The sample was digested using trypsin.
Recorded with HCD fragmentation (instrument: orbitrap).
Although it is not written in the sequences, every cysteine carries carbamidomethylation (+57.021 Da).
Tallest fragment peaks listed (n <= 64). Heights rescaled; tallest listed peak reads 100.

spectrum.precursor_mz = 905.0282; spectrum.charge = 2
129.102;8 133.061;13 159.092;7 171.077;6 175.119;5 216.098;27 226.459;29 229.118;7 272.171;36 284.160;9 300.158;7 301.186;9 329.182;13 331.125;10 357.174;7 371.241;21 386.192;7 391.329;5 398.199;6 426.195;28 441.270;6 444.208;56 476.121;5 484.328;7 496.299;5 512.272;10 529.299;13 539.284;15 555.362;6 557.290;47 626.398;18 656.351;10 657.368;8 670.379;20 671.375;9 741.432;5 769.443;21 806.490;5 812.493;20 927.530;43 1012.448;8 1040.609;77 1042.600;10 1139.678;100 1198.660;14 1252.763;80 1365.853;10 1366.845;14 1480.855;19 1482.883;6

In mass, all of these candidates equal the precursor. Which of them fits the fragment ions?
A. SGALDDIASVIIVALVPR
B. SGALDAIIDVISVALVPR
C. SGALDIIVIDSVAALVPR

Chosen: C (SGALDIIVIDSVAALVPR). b and y ion matches: 10 for A, 10 for B and 19 for C.

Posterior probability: 99%
Fragment matches: 175.119 is y1; 272.171 is y2; 371.241 is y3; 484.328 is y4; 555.362 is y5; 626.398 is y6; 812.493 is y8; 927.530 is y9; 1040.609 is y10; 1139.678 is y11; 1252.763 is y12; 1365.853 is y13; 1480.855 is y14; 216.098 is b3; 329.182 is b4; 444.208 is b5; 557.290 is b6; 670.379 is b7; 769.443 is b8; 426.195 is b5-H2O; 539.284 is b6-H2O; 301.186 is a4; 529.299 is a6; 229.118 is internal LD; 300.158 is internal ALD; 357.174 is internal GALD; 441.270 is internal DIIV; 1366.845 is y13 isotope